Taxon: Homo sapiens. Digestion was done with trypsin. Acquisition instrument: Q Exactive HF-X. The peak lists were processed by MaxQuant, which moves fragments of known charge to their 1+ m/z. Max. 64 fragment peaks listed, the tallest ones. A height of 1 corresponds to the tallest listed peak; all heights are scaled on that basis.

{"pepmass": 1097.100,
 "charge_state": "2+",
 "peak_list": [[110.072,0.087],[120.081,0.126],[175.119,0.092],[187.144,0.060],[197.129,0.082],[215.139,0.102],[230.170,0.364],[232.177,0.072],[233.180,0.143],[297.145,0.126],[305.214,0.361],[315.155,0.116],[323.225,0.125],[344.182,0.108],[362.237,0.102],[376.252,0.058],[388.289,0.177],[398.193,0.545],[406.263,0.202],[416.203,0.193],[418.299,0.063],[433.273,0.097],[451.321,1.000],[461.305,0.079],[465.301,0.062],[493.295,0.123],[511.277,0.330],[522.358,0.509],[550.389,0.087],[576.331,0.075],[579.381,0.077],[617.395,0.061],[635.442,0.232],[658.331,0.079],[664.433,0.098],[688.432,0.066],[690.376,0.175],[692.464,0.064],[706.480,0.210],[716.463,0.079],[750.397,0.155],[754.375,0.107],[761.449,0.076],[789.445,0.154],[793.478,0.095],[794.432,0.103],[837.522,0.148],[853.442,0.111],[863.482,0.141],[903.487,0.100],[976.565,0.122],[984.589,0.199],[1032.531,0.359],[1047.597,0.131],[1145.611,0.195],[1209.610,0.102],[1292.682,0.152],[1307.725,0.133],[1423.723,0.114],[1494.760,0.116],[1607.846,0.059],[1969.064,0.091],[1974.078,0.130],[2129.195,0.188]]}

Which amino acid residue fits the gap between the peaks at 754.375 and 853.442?
A gap of 99.067 fits valine (V), residue mass 99.068.

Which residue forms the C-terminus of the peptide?
It is lysine (K).

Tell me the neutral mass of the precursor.
The m/z less the proton mass (1.00728), all multiplied by 2, is 2192.185 Da.

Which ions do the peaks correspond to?
imm. F (120.081) | whole tag (305.214) | b1 (406.263) | y1 (451.321) | a2 (465.301) | b2 (493.295) | y2 (522.358) | b3-CH4SO (576.331) | y3 (635.442) | b4-CH4SO (690.376) | y4 (706.480) | b4 (754.375) | b5-CH4SO (789.445) | y5 (837.522) | b5 (853.442) | b6-CH4SO (903.487) | y6 (984.589) | b7-CH4SO (1032.531) | b8-CH4SO (1145.611) | b8 (1209.610) | b9-CH4SO (1292.682) | b10-CH4SO (1423.723) | b11-CH4SO (1494.760) | b12-CH4SO (1607.846)

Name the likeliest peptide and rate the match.
[TMTpro]-TSM[Oxidation]NVNEIFMAIAK[TMTpro]
Estimated confidence: confident, 99%
Could also be: none close